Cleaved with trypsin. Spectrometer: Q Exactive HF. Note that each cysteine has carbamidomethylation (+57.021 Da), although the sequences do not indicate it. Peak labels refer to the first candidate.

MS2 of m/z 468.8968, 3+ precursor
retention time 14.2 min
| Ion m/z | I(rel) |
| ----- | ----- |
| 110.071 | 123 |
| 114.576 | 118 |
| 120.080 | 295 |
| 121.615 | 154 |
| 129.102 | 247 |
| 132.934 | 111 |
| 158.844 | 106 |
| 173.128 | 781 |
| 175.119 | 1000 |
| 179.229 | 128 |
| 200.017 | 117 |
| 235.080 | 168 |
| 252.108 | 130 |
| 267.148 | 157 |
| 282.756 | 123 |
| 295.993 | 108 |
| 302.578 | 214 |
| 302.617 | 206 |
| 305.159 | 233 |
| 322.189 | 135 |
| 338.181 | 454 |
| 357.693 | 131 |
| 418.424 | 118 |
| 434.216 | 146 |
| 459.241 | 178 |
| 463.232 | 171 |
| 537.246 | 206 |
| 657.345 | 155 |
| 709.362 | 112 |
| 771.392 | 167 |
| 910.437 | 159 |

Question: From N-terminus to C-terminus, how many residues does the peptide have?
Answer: A total of 13 residues.

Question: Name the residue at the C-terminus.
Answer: Arginine, i.e. R.

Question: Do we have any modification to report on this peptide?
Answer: The answer is no.

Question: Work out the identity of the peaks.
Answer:
  175.119 y1
  120.080 Imm-F
  305.159 y2-NH3
  537.246 b5
  459.241 y3
  463.232 y9++
  235.080 b2-NH3
  771.392 y7
  657.345 y5
  322.189 y2
  357.693 y6++
  252.108 b2
  110.071 Imm-H

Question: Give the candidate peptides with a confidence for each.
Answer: NHDIGPGGPTHFR (confident)

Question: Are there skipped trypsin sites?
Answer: None present.

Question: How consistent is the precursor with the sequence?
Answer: Calculation gives m/z 468.8971, hence an error of -0.6 ppm.